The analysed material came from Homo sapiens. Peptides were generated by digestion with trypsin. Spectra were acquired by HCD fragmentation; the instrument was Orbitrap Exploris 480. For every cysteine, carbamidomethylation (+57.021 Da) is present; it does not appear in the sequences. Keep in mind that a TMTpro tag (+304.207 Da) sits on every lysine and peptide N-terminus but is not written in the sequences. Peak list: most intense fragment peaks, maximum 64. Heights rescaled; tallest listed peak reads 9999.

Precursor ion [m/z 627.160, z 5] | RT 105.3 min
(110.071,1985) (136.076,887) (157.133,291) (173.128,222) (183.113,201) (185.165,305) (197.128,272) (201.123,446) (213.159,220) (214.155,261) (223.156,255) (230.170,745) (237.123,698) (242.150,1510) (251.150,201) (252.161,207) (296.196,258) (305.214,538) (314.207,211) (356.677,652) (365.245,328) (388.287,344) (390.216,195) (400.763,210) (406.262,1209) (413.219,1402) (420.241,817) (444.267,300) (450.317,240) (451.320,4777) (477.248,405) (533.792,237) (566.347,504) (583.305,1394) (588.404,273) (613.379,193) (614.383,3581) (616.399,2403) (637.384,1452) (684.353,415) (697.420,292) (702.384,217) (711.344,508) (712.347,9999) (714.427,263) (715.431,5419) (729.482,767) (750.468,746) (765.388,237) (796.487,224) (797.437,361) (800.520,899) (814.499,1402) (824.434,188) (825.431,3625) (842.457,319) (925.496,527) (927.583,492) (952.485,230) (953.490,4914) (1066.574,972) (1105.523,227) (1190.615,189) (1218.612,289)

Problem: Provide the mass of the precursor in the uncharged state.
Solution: Evaluating 5 × (m/z − 1.00728) gives 3130.764 Da.

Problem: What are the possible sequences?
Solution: TPILAINPIDRPGEPENLHIADK [99%]

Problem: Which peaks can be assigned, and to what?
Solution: 451.320: y1; 616.399: b3; 110.071: imm H; 637.384: y3; 406.262: b1; 800.520: b5; 729.482: b4; 750.468: y4; 305.214: tag ion; 566.347: y2; 444.267: y5^2; 588.404: a3; 702.384: y16^3